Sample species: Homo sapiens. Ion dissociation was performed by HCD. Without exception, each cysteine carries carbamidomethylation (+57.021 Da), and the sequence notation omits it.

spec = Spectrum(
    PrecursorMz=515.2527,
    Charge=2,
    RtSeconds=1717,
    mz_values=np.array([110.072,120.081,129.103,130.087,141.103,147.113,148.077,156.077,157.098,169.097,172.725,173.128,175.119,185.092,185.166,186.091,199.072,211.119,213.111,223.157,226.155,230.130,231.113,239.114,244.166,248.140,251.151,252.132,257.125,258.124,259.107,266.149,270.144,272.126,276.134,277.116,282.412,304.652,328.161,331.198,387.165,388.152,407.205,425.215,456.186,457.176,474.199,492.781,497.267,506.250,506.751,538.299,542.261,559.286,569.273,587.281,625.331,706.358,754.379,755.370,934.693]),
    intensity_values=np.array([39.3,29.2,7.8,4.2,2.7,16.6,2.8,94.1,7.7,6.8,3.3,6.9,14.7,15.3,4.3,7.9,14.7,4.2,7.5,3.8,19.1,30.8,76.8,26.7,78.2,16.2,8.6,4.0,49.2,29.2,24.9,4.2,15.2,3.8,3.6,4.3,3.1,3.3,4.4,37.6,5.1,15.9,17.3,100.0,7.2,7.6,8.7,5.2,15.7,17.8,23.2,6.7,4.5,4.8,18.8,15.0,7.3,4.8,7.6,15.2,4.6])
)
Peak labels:
mz,ion
110.072,imm. H
120.081,imm. F
141.103,int(PA-28)
156.077,y1
169.097,int(PA)
213.111,y4^2
239.114,y2-18
248.140,a2
252.132,int(PAT-18)
257.125,y2
258.124,b2-18
259.107,b2-17
270.144,int(PAT)
276.134,b2
277.116,int(FE)
328.161,y3
387.165,b3-18
388.152,b3-17
407.205,y4-18
425.215,y4
474.199,b4-18
506.250,prec-18^2
538.299,y5
587.281,b5-18
625.331,y6
754.379,y7
755.370,b7-18
Best hit: QFESLPATH [99%]
Explained intensity: 55%; Bonds covered: 7 of 8; Protein: Metastasis-associated protein MTA2 (MTA2, O94776); Position in protein: 93-101; Species: Homo sapiens; Observed mass: 1028.491 Da; Stretches of unproven order: Q1-F2